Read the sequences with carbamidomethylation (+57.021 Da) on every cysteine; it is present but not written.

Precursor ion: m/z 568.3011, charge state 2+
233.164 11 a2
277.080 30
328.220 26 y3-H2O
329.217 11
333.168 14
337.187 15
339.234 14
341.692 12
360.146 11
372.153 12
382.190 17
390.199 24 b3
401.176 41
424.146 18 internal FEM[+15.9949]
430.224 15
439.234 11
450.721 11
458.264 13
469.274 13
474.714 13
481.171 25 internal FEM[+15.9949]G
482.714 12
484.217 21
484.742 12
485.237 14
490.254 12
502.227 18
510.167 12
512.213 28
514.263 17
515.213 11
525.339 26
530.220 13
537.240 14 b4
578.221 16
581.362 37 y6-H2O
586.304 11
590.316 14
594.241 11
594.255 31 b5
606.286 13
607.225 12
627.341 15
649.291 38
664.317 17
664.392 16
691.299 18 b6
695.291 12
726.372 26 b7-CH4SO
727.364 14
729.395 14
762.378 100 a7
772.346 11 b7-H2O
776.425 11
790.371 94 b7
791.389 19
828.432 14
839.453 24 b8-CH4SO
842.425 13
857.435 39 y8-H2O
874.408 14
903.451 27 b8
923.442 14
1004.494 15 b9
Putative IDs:
  IFEM[+15.9949]GPVLTL (50%)
  IFEM[+15.9949]GPVITL (50%)
Measured neutral mass: 1134.588 Da

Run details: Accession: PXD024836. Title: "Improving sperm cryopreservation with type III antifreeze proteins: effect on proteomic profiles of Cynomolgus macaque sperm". Recorded for this sample: organism: Macaca fascicularis; material: sperm. Digestion enzyme: trypsin. Instrument: timsTOF Pro.